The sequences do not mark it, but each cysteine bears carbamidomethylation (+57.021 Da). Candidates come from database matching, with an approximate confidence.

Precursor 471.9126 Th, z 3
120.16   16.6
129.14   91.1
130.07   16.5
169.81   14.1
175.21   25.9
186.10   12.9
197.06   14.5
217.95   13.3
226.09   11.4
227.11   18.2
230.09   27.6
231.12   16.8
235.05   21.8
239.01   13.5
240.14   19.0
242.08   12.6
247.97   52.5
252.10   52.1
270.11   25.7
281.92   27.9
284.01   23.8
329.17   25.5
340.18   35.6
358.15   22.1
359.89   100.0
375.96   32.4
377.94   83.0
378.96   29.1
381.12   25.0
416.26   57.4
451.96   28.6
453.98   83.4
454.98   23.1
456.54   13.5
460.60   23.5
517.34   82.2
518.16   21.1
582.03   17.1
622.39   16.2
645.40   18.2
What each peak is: y(1) = 175.21 | y(3) = 329.17 | y(4) = 416.26 | y(6) = 645.40 | y(10) 2+ = 582.03 | b(2) = 252.10 | b(3) = 381.12 | b(4) 2+ = 247.97 | b(5) = 622.39 | b(2)-NH3 = 235.05 | y(5) or y(9) 2+ = 517.34 | imm F = 120.16
Likeliest peptide: NHELQFKTSPGR
Conf.: 99%
Calculated mass: 1412.7161 Da
Mass error: -0.1 ppm
Bonds covered: 8 of 11
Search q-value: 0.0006
Order not shown by the fragments: N1-H2, K7-T8, P10-G11

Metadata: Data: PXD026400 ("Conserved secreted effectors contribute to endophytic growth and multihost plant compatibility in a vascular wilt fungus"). The specimen is from Fusarium oxysporum f. sp. lycopersici 4287. Apoplastic fluid or culture filtrate concentrated on 3 kDa cutoff Amicon columns, separated by SDS-PAGE, gel pieces excised and in-gel trypsin digested; LC-MS/MS on LTQ Orbitrap Elite. Sample conditions: strain: 4287; extract: secreted proteins, 3 kDa cutoff concentrate, in-gel trypsin digest. Enzyme: trypsin. The data come from LTQ Orbitrap Elite. MS2 resolution: low (0.5 m/z tolerance).